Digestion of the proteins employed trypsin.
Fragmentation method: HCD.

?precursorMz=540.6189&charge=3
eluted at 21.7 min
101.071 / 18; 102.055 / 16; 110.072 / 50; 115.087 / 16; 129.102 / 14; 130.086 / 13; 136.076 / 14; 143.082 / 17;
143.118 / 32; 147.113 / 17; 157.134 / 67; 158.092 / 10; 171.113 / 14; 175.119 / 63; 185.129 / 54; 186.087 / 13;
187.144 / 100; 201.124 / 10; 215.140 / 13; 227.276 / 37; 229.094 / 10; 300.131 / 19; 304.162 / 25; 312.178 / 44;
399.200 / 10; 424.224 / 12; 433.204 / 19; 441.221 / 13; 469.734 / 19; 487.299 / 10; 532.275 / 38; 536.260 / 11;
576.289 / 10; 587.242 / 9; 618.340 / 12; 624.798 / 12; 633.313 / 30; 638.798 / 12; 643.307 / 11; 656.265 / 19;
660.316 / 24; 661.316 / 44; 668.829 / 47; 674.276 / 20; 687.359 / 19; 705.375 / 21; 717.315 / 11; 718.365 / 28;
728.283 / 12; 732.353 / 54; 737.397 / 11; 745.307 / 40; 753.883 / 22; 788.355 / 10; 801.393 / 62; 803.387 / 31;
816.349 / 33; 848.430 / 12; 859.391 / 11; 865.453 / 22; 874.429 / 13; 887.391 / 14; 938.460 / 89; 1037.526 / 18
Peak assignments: 175.119: y1; 312.178: y2; 441.221: y3; 687.359: y5; 801.393: y6; 938.460: y7; 469.734: y7++; 1037.526: y8; 576.289: y9++; 633.313: y10++; 668.829: y11++; 718.365: y12++; 753.883: y13++; 185.129: b2; 158.092: y1-NH3; 624.798: y10-NH3++; 660.316: y11-NH3++; 532.275: b10-NH3++; 157.134: a2; 143.118: int AV-CO; 171.113: int AV; 186.087: int AN; 229.094: int NN; 300.131: int ANN; 399.200: int VANN; 102.055: immonium E; 110.072: immonium H
Sequences that fit: {"LAVANNVHNFVEHR": "near certain"}
Monoisotopic mass: 1618.8328 Da
Backbone bonds with an ion: 12 of 13
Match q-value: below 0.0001